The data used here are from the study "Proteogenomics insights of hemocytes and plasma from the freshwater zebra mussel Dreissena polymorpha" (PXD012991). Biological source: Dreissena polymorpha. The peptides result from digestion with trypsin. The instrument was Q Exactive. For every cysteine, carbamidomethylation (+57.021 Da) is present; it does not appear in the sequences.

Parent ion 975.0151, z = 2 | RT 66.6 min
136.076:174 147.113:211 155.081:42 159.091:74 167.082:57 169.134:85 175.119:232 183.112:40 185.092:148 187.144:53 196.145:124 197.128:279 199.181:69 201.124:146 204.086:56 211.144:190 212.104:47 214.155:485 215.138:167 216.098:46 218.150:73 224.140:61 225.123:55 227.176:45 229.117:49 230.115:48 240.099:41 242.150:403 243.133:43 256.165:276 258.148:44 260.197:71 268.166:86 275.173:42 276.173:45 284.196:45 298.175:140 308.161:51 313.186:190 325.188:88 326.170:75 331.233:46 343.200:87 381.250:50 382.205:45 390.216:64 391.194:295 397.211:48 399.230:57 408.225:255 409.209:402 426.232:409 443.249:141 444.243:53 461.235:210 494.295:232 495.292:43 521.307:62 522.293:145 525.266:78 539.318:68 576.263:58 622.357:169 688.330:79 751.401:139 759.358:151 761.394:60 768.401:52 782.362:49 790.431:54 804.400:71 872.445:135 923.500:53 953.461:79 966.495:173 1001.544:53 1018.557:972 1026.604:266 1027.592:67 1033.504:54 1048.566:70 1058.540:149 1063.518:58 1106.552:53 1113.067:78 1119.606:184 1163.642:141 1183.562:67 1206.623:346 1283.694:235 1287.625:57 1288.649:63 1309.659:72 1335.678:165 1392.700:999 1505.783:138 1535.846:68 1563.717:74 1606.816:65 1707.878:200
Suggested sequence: QITTIGESTPGLEQYAIK [98%]
Calculated mass: 1948.0153 Da | Precursor error: +0.2 ppm | Share of listed intensity explained: 49% | Protein: T-complex protein 1 subunit theta (DPMN_046421, A0A9D4I0I3) | Species: Dreissena polymorpha | Observed mass: 1948.016 Da
Explained peaks: y13 (1392.700) | y9 (1018.557) | a2 (214.155) | b4-H2O (426.232) | b2 (242.150) | int(IT-H2O) (197.128) | y4 (494.295) | y1 (147.113) | y16 (1707.878) | y10 (1119.606) | imm Y (136.076) | prec-NH3++ (966.495) | y5 (622.357) | int(IT) (215.138) | y12 (1335.678) | y6 (751.401) | y14 (1505.783) | b3-H2O (325.188) | b3 (343.200) | int(PGL) (268.166) | int(PGLEQY) (688.330) | int(PGLEQ) (525.266) | b3-NH3 (326.170) | b13-H2O (1309.659) | y2 (260.197) | b5-H2O (539.318) | b2-H2O (224.140) | b2-NH3 (225.123) | b4 (444.243) | int(IT-CO) (187.144) | int(PGLE) (397.211) | y3 (331.233) | int(LE) (243.133) | int(PG) (155.081)